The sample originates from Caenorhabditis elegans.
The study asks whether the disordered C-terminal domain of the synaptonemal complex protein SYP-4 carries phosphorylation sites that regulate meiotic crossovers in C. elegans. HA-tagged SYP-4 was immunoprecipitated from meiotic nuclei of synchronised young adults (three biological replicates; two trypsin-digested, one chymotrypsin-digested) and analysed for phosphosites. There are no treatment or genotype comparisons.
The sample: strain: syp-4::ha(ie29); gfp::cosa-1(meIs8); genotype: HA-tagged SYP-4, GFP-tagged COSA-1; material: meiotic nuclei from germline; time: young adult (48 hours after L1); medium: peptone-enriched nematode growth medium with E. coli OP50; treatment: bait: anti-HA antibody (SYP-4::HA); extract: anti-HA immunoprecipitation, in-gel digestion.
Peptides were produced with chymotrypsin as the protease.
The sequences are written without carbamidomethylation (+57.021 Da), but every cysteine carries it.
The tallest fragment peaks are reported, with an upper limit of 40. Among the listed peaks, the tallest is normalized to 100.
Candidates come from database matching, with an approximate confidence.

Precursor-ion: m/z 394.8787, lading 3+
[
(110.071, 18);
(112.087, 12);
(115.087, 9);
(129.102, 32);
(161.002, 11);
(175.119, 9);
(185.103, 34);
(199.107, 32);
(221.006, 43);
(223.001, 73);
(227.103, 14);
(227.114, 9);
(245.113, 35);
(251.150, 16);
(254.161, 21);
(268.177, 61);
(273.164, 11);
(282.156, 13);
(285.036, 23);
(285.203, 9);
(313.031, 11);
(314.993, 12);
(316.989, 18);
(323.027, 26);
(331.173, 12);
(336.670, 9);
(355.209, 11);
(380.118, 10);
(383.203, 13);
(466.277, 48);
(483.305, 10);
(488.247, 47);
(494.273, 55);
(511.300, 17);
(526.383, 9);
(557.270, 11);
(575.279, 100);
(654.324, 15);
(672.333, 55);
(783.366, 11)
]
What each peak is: 112.09 is Imm-R-NH3, 227.10 is y_2-H2O+, 245.11 is y_2+, 254.16 is internal RP, 268.18 is b_2-NH3+, 285.20 is b_2+, 331.17 is internal SSR, 336.67 is y_6++, 383.20 is y_3-H2O+, 483.31 is a_4+, 488.25 is y_4+, 494.27 is b_4-NH3+, 511.30 is b_4+, 557.27 is y_5-H2O+, 575.28 is y_5+, 654.32 is y_6-H2O+, 672.33 is y_6+, 783.37 is y_7-H2O+
Best hit: KRPEPSSRPE (99%)
Calculated mass: 1181.6153 Da
Backbone bonds with an ion: 5 of 9
Species: Caenorhabditis elegans
Measured neutral mass: 1181.614 Da
Cleavage: one end was not made by the enzyme